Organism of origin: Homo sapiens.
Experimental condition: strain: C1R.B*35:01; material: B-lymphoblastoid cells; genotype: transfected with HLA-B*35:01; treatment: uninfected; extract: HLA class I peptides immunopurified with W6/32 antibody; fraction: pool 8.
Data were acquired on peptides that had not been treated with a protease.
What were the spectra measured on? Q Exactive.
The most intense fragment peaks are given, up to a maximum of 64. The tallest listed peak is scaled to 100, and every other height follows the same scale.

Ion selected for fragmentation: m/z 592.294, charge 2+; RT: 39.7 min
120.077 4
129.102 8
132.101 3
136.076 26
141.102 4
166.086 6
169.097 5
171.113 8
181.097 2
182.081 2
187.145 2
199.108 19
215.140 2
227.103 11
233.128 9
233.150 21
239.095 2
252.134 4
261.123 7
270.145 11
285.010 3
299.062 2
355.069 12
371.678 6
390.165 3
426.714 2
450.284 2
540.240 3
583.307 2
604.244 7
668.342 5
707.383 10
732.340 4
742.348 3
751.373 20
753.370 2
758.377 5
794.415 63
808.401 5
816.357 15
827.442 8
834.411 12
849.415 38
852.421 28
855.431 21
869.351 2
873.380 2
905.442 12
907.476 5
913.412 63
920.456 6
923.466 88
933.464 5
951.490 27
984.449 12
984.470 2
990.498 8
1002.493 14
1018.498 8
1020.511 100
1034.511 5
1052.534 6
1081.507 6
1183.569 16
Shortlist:
1. YPESNSRAIF (confidence 0.99)
Mods: none; Formula: C53H78N14O17; Explained intensity: 50%; Bonds covered: 5 of 9; Source protein: Centrosomal protein of 57 kDa (CEP57, Q86XR8); Position in protein: 61-70
What each peak is:
Y immonium	136.08
y1	166.09
int(PE-CO)	199.11
int(PE)	227.10
a2	233.13
b2	261.12
b3	390.17
y6	707.38
y7	794.42
b7-H2O	816.36
y8-H2O	905.44
y8	923.47
a9	990.50
y9-H2O	1002.49
b9	1018.50
y9	1020.51
parent	1183.57